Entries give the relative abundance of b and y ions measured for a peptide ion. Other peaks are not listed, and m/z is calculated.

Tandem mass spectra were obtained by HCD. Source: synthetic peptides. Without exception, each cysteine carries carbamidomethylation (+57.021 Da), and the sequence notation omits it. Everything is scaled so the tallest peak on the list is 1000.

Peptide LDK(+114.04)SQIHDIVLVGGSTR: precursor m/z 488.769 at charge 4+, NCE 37
(175.1190 120) [y1]
(210.6137 10) [y4 2+]
(229.1183 60) [b2]
(276.1666 50) [y2]
(363.1987 80) [y3]
(420.2201 130) [y4]
(468.7485 50) [b7 2+]
(471.2562 50) [b3]
(477.2416 1000) [y5]
(526.2620 440) [b8 2+]
(558.2882 20) [b4]
(575.3198 10) [y15 3+]
(576.3100 180) [y6]
(577.3198 50) [y11 2+]
(582.8040 130) [b9 2+]
(632.3382 50) [b10 2+]
(686.3468 20) [b5]
(689.3940 20) [y7]
(799.4308 30) [b6]
(936.4897 30) [b7]
(1051.5167 80) [b8]
(1164.6007 50) [b9]
(1263.6692 30) [b10]

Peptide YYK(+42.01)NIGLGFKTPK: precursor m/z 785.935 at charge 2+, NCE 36
(147.1128 260) [y1]
(244.1656 1000) [y2]
(327.1339 150) [b2]
(345.2133 380) [y3]
(473.3082 90) [y4]
(497.2395 690) [b3]
(611.2824 90) [b4]
(620.3766 50) [y5]
(677.3981 290) [y6]
(847.5036 540) [y8]
(960.5877 230) [y9]
(1074.6306 360) [y10]
(1244.7361 200) [y11]

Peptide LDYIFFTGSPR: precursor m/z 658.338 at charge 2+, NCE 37
(175.1190 50) [y1]
(229.1183 280) [b2]
(272.1717 110) [y2]
(359.2037 30) [y3]
(392.1816 290) [b3]
(416.2252 150) [y4]
(517.2729 260) [y5]
(664.3413 470) [y6]
(811.4097 1000) [y7]
(924.4938 220) [y8]
(1087.5571 120) [y9]
(1202.5841 80) [y10]

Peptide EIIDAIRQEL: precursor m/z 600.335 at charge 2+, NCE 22
(132.1019 200) [y1]
(243.1339 680) [b2]
(261.1445 50) [y2]
(356.2180 100) [b3]
(389.2031 60) [y3]
(470.2665 60) [b8 2+]
(471.2449 120) [b4]
(479.2718 360) [y8 2+]
(534.7878 600) [b9 2+]
(542.2820 270) [b5]
(545.3042 700) [y4]
(655.3661 100) [b6]
(658.3882 740) [y5]
(729.4254 350) [y6]
(811.4672 110) [b7]
(844.4523 1000) [y7]
(939.5258 110) [b8]
(957.5364 940) [y8]
(1068.5684 190) [b9]

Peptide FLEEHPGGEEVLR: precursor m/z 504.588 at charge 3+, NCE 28
(175.1190 50) [y1]
(261.1598 140) [b2]
(288.2030 10) [y2]
(387.2714 30) [y3]
(428.7298 240) [y8 2+]
(497.2592 250) [y9 2+]
(516.3140 30) [y4]
(561.7805 100) [y10 2+]
(626.3018 1000) [y11 2+]
(656.3038 40) [b5]
(682.8439 760) [y12 2+]
(702.3781 50) [y6]
(759.3995 110) [y7]
(856.4523 730) [y8]
(993.5112 20) [y9]
(1122.5538 10) [y10]

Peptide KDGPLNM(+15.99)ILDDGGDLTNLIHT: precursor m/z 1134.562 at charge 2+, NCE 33
(257.1244 1000) [y2]
(370.2085 130) [y3]
(483.2926 80) [y4]
(511.2875 80) [b5]
(597.3355 90) [y5]
(625.3304 100) [b6]
(698.3832 50) [y6]
(729.3325 140) [b14 2+]
(772.3658 60) [b7]
(811.4672 90) [y7]
(836.3984 60) [b16 2+]
(885.4499 110) [b8]
(893.4198 70) [b17 2+]
(949.9619 130) [b18 2+]
(998.5339 110) [b9]
(1040.5371 80) [y10]
(1075.0333 70) [b20 2+]
(1113.5609 50) [b10]
(1155.5641 60) [y11]
(1457.6577 50) [b14]

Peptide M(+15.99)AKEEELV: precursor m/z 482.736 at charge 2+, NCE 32
(118.0863 570) [y1]
(219.0798 90) [b2]
(231.1703 170) [y2]
(303.1336 20) [b5 2+]
(347.1747 90) [b3]
(367.6549 100) [b6 2+]
(476.2173 110) [b4]
(605.2599 200) [b5]
(734.3026 1000) [b6]
(746.3931 30) [y6]
(847.3866 200) [b7]

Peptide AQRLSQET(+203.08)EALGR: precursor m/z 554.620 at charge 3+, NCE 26
(175.1190 80) [y1]
(200.1030 90) [b2]
(232.1404 330) [y2]
(342.6930 130) [b6 2+]
(345.2245 370) [y3]
(356.2041 80) [b3]
(407.2143 360) [b7 2+]
(416.2616 1000) [y4]
(545.3042 920) [y5]
(556.3202 220) [b5]
(684.3787 260) [b6]
(813.4213 390) [b7]

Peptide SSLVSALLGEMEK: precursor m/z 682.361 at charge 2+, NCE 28
(147.1128 70) [y1]
(175.0713 50) [b2]
(276.1554 30) [y2]
(288.1554 410) [b3]
(387.2238 130) [b4]
(407.1959 50) [y3]
(474.2558 40) [b5]
(536.2385 70) [y4]
(545.2930 30) [b6]
(593.2599 450) [y5]
(595.3285 20) [y11 2+]
(658.3770 50) [b7]
(706.3440 280) [y6]
(771.4611 20) [b8]
(819.4280 270) [y7]
(890.4652 220) [y8]
(977.4972 1000) [y9]
(1076.5657 340) [y10]
(1189.6497 50) [y11]

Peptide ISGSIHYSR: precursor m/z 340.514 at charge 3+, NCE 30
(175.1190 360) [y1]
(201.1234 50) [b2]
(281.6403 860) [y4 2+]
(338.1823 180) [y5 2+]
(381.6983 100) [y6 2+]
(410.2090 170) [y7 2+]
(425.2143 770) [y3]
(453.7250 260) [y8 2+]
(562.2732 1000) [y4]
(675.3573 150) [y5]
(762.3893 120) [y6]
(819.4108 40) [y7]

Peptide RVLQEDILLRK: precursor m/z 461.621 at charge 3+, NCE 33
(147.1128 130) [y1]
(208.6526 10) [y3 2+]
(249.1634 50) [b4 2+]
(256.1768 200) [b2]
(265.1947 60) [y4 2+]
(303.2139 90) [y2]
(313.6847 20) [b5 2+]
(321.7367 80) [y5 2+]
(369.2609 590) [b3]
(371.1981 20) [b6 2+]
(379.2502 20) [y6 2+]
(416.2980 540) [y3]
(443.7715 20) [y7 2+]
(497.3195 510) [b4]
(529.3820 1000) [y4]
(618.8748 20) [b10 2+]
(626.3621 200) [b5]
(642.4661 290) [y5]
(741.3890 890) [b6]
(757.4930 250) [y6]
(854.4730 90) [b7]
(886.5356 110) [y7]

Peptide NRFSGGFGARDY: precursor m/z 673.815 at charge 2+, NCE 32
(182.0812 72) [y1]
(271.1513 246) [b2]
(297.1081 116) [y2]
(412.1959 43) [b8 2+]
(418.2197 58) [b3]
(453.2092 43) [y3]
(505.2518 58) [b4]
(524.2463 29) [y4]
(525.7650 391) [b10 2+]
(562.2732 72) [b5]
(581.2678 130) [y5]
(583.2785 1000) [b11 2+]
(616.7940 72) [y11 2+]
(619.2947 116) [b6]
(728.3362 72) [y6]
(766.3631 217) [b7]
(785.3577 101) [y7]
(823.3846 203) [b8]
(842.3792 261) [y8]
(894.4217 188) [b9]
(929.4112 464) [y9]
(1076.4796 580) [y10]

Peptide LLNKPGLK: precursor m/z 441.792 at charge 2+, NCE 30
(147.1128 130) [y1]
(227.1754 100) [b2]
(260.1969 50) [y2]
(317.2183 120) [y3]
(328.7081 40) [y6 2+]
(385.2502 100) [y7 2+]
(414.2711 1000) [y4]
(469.3133 270) [b4]
(542.3661 40) [y5]
(656.4090 730) [y6]
(736.4716 20) [b7]
(769.4930 250) [y7]